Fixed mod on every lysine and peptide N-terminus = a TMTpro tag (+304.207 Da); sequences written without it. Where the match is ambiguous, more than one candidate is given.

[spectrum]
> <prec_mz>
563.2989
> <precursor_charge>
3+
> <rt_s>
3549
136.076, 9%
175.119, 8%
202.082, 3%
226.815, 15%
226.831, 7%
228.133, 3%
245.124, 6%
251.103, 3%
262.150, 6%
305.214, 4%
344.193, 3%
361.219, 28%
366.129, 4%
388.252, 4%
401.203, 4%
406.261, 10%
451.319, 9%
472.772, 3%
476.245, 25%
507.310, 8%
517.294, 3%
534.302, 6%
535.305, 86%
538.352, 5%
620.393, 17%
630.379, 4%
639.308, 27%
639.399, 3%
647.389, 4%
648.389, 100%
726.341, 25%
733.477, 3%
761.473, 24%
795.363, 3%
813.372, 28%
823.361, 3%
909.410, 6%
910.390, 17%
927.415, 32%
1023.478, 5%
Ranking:
1. TELLNSSYDVSR, 0.99
Modifications: only the fixed ones; Molecular formula: C66[13C]7H119N17[15N]2O26; Calculated mass: 1686.8749 Da; Matched intensity: 89%; Bond coverage: 11 of 11; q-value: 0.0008
Annotated peaks:
136.076	imm(Y)
175.119	y1
202.082	internal-NS
228.133	internal-LN
245.124	y2-17
251.103	internal-SY
262.150	y2
305.214	tag ion
344.193	y3-17
361.219	y3
366.129	internal-SYD
406.261	b1
476.245	y4
507.310	a2
517.294	b2-18
535.305	b2
620.393	a3
630.379	b3-18
639.308	y5
648.389	b3
726.341	y6
733.477	a4
761.473	b4
795.363	y7-18
813.372	y7
909.410	y8-18
910.390	y8-17
927.415	y8
1023.478	y9-17

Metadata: The protease here was trypsin. The mass spectrometer used for acquisition was Orbitrap Fusion Lumos.